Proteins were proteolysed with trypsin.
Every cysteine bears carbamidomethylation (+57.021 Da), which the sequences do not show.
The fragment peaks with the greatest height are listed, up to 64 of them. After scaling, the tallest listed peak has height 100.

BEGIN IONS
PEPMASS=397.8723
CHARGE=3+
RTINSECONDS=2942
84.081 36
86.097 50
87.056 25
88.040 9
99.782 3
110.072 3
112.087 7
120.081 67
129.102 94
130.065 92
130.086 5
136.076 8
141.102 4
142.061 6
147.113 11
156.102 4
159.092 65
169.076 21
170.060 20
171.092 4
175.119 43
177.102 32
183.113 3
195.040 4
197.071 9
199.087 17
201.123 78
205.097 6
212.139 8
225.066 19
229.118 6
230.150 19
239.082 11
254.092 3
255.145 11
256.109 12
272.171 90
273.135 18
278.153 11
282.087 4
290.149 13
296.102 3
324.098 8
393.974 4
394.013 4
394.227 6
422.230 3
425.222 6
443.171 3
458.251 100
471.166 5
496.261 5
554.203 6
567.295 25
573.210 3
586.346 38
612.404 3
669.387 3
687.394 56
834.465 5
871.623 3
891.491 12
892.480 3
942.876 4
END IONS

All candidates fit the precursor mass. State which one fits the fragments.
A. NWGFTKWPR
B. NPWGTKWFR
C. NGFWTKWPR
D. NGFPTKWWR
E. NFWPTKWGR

Which one? A, NWGFTKWPR.

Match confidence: high
Peak labels: immonium K-NH3 (84.081), a1 (87.056), immonium R-NH3 (112.087), immonium F (120.081), immonium W (159.092), y1 (175.119), GF-CO internal (177.102), GF internal (205.097), TK-H2O internal (212.139), TK internal (230.150), y2-NH3 (255.145), y2 (272.171), a2 (273.135), y3 (458.251), y4 (586.346), y5-H2O (669.387), y5 (687.394), y6 (834.465), y7 (891.491)